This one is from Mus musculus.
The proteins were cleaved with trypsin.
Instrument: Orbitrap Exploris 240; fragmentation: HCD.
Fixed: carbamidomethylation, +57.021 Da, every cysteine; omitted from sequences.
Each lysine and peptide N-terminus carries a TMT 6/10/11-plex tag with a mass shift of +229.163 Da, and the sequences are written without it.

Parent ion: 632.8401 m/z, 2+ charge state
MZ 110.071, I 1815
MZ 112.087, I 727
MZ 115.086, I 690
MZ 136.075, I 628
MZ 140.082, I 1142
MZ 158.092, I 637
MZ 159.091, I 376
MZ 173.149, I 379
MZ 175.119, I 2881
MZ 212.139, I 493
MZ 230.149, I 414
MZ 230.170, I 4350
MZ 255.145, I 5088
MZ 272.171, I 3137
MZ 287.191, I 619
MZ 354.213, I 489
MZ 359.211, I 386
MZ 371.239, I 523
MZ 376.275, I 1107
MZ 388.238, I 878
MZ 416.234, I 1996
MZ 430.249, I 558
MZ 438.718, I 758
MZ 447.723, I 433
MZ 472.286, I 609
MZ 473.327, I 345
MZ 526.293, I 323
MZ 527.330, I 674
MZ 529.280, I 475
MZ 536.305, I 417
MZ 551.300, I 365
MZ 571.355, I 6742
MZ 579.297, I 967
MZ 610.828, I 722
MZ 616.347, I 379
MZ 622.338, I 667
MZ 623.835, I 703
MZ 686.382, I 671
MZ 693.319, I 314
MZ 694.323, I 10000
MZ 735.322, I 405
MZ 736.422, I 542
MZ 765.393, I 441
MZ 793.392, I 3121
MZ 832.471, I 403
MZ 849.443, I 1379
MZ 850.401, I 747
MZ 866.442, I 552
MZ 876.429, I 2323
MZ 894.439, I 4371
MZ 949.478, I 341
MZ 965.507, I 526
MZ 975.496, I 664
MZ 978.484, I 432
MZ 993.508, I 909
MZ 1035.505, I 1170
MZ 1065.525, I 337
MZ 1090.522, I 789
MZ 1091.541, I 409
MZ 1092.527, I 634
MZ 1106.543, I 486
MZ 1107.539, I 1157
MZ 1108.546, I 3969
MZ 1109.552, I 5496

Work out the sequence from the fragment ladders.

Precursor record: m/z 632.8401 | charge 2+ | neutral mass 1263.666 Da.

y ladder (C-terminus first), start = water + proton (19.018):
y1 175.119: +156.101 = R
y2 272.171: +97.052 = P
y3 371.239: +99.068 = V
y4 472.286: +101.047 = T
y5 571.355: +99.069 = V
y6 686.382: +115.027 = D
y7 849.443: +163.061 = Y
y8 978.484: +129.041 = E
From the last y ion up to MH+: 286.19 = G with the terminal +229.16

The b series is read from the N-terminus and starts from a proton (1.007):
b1 287.191: +286.184 = G with the terminal +229.16
b2 416.234: +129.043 = E
b3 579.297: +163.063 = Y
b4 694.323: +115.026 = D
b5 793.392: +99.069 = V
b6 894.439: +101.047 = T
b7 993.508: +99.069 = V
Spacing between the final b ion and MH+ minus water: 253.15 = a mass that would fit P + R

The matched sequence, GEYDVTVPR, has a theoretical mass of 1263.666 Da.

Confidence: firm
Marked peaks: {"175.119": "y(1) +R", "272.171": "y(2) +P", "371.239": "y(3) +V", "472.286": "y(4) +T", "571.355": "y(5) +V", "686.382": "y(6) +D", "849.443": "y(7) +Y", "978.484": "y(8) +E", "287.191": "b(1) +G", "416.234": "b(2) +E", "579.297": "b(3) +Y", "694.323": "b(4) +D", "793.392": "b(5) +V", "894.439": "b(6) +T", "993.508": "b(7) +V", "158.092": "y(1)-NH3", "255.145": "y(2)-NH3", "354.213": "y(3)-NH3", "876.429": "b(6)-H2O", "975.496": "b(7)-H2O", "388.238": "a(2)", "551.300": "a(3)", "765.393": "a(5)", "866.442": "a(6)", "965.507": "a(7)", "623.835": "parent-H2O²⁺", "112.087": "imm. R-NH3", "136.075": "imm. Y", "230.170": "cleaved tag"}